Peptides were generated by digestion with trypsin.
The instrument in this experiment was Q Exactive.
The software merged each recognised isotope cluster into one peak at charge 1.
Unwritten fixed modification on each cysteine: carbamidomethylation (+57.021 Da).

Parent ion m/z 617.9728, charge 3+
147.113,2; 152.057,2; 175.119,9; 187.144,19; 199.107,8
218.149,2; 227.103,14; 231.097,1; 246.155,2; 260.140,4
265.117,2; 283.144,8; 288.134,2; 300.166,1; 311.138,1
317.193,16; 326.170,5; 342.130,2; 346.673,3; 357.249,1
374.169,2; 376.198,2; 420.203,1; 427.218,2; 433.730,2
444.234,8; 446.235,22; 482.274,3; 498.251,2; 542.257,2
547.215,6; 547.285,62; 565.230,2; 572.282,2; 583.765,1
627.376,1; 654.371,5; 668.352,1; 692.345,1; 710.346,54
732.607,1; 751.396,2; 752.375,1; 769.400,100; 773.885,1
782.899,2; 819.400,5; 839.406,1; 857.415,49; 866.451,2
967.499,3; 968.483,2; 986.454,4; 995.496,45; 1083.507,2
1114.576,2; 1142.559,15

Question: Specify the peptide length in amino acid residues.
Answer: It contains 15 residues.

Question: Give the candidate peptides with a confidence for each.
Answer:
#1 TWRPLDPEFYTEAAR (prob. 99%)

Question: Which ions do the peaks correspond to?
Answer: y1 175.12 | int PE-CO 199.11 | int PE 227.10 | int TE 231.10 | y2 246.16 | a2 260.14 | int YT 265.12 | int FY-CO 283.14 | b2 288.13 | y3-NH3 300.17 | int FY 311.14 | y3 317.19 | int PLD 326.17 | int DPE 342.13 | y6-H2O^2+ 346.67 | int PEF 374.17 | b6-H2O^2+ 376.20 | y7-H2O^2+ 420.20 | b7^2+ 433.73 | b3 444.23 | y4 446.24 | int RPLD 482.27 | b8^2+ 498.25 | y9^2+ 542.26 | y5 547.29 | b5 654.37 | y6 710.35 | b6-H2O 751.40 | b6-NH3 752.38 | b6 769.40 | y13-H2O^2+ 773.89 | y13^2+ 782.90 | b14^2+ 839.41 | y7 857.42 | b7 866.45 | a8 967.50 | y8 986.45 | b8 995.50 | y9 1083.51 | b9 1142.56

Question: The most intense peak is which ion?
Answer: m/z 769.400, ion b6, the first 6 residues (TWRPLD), charge 1+.

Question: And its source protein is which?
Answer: Serine/threonine-protein phosphatase Pgam5, mitochondrial (pgam-5, Q09422), residues 184 to 198.

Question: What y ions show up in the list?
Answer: y1, y2, y3, y4, y5, y6, y7, y8, y9 and y13.